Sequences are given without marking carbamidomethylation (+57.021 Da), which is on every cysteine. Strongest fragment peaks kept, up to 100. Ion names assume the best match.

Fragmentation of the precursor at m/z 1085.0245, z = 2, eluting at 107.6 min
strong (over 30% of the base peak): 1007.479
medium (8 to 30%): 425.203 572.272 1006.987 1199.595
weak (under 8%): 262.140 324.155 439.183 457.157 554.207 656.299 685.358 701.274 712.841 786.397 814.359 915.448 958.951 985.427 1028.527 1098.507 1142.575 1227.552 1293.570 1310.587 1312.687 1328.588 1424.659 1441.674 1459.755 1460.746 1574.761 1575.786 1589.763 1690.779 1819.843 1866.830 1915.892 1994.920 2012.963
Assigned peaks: 262.140 y2+ | 425.203 y3+ | 572.272 y4+ | 685.358 y5+ | 786.397 y6+ | 915.448 y7+ | 1028.527 y8+ | 1142.575 y9+ | 1199.595 y10+ | 1312.687 y11+ | 1459.755 y12+ | 1574.761 y13+ | 1915.892 y16+ | 2012.963 y17+ | 1006.987 y17++ | 1994.920 y17-H2O+ | 324.155 PPE internal | 439.183 PPED internal | 457.157 PEDD internal | 554.207 PPEDD internal | 701.274 PPEDDF internal
First choice: GVPPEDDFLGNLETLFYDK
Estimated probability: 0.99
Other possibilities: none
PTMs: none | Chemical formula: C100H145N21O33 | Mass error: +1.4 ppm | Intensity explained: 41% | Bond coverage: 14 of 18 | Species: Sordaria macrospora | Residues whose order the peaks leave open: G1-V2, P4-D6, D18-K19

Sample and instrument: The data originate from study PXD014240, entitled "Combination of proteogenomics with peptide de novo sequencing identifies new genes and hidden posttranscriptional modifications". Origin (species): Sordaria macrospora. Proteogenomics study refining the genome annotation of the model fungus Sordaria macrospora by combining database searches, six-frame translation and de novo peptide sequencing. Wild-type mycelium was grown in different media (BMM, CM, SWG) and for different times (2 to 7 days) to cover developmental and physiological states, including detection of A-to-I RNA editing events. Recorded for this sample: strain: R19027 (wild type); genotype: wild type; genome: PRJNA391581; material: mycelium; time: 7 days; medium: BMM liquid medium; method: trypsin digestion, pH 8. Digestion protease: trypsin.